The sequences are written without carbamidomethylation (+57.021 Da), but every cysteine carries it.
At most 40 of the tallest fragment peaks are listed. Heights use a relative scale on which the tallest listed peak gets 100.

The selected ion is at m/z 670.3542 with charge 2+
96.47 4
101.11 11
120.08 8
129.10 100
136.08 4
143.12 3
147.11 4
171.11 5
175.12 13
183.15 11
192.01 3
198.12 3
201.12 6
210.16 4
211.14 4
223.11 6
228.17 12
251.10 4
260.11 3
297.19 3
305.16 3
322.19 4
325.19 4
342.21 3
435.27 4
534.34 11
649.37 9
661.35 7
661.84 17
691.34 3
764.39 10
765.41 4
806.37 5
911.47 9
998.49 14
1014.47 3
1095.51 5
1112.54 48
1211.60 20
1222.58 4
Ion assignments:
101.11,a1
120.08,immonium F
175.12,y1
210.16,b2-18
211.14,b2-17
228.17,b2
305.16,y2-17
322.19,y2
325.19,y5^2
342.21,b3
435.27,y3
534.34,y4
649.37,y5
661.35,prec-18^2
661.84,prec-17^2
691.34,b6
764.39,y6
806.37,b7
911.47,y7
998.49,y8
1095.51,y9-17
1112.54,y9
1211.60,y10
Possible peptides: {"KVNSFDDVIFR": "near certain"}
Molecular formula: C61H94N16O18
Mass error: +0.5 ppm
Bonds covered: 10 of 10
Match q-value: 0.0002
Protein match: Uncharacterized protein (WBGene00103107, A0A454XRW9)
Organism: Pristionchus pacificus
Residues the ladder does not order: none

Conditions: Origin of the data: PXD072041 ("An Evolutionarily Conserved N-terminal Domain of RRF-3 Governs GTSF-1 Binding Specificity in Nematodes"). Organisms in this study: Caenorhabditis briggsae and Pristionchus pacificus. Sample details: material: whole animals (gravid adults); genotype: wild type; treatment: IgG control (rabbit IgG); time: adult; extract: immunoprecipitation. The protein sample was treated with trypsin for digestion. Fragmentation was carried out by HCD, with Q Exactive Plus as the instrument.